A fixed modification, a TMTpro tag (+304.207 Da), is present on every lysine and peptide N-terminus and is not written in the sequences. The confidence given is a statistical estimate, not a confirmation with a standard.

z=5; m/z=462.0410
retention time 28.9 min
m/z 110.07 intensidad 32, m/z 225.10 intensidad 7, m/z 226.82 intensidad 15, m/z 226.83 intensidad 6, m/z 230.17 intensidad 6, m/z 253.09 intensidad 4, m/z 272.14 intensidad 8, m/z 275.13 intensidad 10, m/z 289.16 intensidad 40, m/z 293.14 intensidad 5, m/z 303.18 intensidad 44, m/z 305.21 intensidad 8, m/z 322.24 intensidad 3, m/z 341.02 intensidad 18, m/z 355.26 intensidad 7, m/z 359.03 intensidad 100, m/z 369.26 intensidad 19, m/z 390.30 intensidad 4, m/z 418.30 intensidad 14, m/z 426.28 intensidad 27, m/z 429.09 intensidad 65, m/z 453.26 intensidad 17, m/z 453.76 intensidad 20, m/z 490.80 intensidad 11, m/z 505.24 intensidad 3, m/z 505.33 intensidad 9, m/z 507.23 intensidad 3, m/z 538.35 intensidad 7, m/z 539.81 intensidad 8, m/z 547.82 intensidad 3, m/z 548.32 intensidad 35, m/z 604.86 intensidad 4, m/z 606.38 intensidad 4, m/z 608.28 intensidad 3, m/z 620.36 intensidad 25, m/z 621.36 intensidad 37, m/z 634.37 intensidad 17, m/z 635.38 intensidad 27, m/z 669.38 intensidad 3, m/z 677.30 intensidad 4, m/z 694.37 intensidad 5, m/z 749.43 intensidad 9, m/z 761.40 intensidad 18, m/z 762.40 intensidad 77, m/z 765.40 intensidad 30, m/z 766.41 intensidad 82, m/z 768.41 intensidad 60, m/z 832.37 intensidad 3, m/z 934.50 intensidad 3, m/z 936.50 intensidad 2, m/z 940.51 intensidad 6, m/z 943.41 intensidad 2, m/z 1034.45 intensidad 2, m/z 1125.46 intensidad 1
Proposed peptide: KNEDIEHSHTVDHH - 99%
Calculated monoisotopic mass: 2305.1697 Da
Error: -0.4 ppm
Bonds covered: 10 of 13
Order not shown by the fragments: S8-H9, V11-D12
Matched peaks: {"293.14": "y2", "507.23": "y4", "608.28": "y5", "832.37": "y7", "369.26": "b1^2", "426.28": "b2^2", "490.80": "b3^2", "548.32": "b4^2", "604.86": "b5^2", "669.38": "b6^2", "275.13": "y2-H2O", "539.81": "b4-NH3^2", "110.07": "imm(H)", "305.21": "cleaved tag"}

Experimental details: The protease used was trypsin. Spectrometer: Orbitrap Fusion Lumos.